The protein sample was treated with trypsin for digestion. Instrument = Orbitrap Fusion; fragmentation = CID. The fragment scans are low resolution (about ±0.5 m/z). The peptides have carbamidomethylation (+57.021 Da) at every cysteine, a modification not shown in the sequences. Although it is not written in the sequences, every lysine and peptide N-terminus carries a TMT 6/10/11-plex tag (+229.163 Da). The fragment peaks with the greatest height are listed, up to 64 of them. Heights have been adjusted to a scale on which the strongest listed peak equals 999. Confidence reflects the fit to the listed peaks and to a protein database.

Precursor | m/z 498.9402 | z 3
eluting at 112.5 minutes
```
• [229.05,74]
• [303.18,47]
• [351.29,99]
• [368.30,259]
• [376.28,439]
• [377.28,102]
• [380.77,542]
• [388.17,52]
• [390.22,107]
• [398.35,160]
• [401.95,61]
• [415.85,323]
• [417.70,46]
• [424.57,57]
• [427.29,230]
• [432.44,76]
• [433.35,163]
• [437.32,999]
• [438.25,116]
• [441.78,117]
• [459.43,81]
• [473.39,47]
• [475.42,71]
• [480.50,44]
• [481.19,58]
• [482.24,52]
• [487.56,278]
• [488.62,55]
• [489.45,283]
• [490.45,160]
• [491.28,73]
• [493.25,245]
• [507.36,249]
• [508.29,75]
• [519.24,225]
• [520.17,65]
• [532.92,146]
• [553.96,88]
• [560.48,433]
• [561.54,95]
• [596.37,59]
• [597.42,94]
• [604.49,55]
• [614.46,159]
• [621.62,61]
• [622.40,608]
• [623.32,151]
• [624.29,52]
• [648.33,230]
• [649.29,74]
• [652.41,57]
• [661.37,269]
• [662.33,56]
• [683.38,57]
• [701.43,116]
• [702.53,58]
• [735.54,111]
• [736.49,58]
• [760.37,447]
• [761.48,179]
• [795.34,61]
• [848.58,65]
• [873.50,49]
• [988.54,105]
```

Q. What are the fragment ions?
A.
| m/z | ion |
|---|---|
| 376.28 | y1+ +K |
| 507.36 | y2+ +M |
| 622.40 | y3+ +D |
| 735.54 | y4+ +I |
| 368.30 | y4++ |
| 417.70 | y5++ +V |
| 473.39 | b3+ +DAG |
| 661.37 | b5+ +GM |
| 760.37 | b6+ +V |
| 380.77 | b6++ |
| 873.50 | b7+ +I |
| 437.32 | b7++ |
| 988.54 | b8+ +D |
| 560.48 | b9++ +M |
| 388.17 | a2+ |
| 493.25 | precursor-H2O+++ |
| 377.28 | y1+ iso1 |
| 508.29 | y2+ iso1 |
| 623.32 | y3+ iso1 |
| 662.33 | b5+ iso1 |
| 736.49 | y4+ iso1 |
| 761.48 | b6+ iso1 |

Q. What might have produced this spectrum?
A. {"DAGGMVIDMK": "99%"}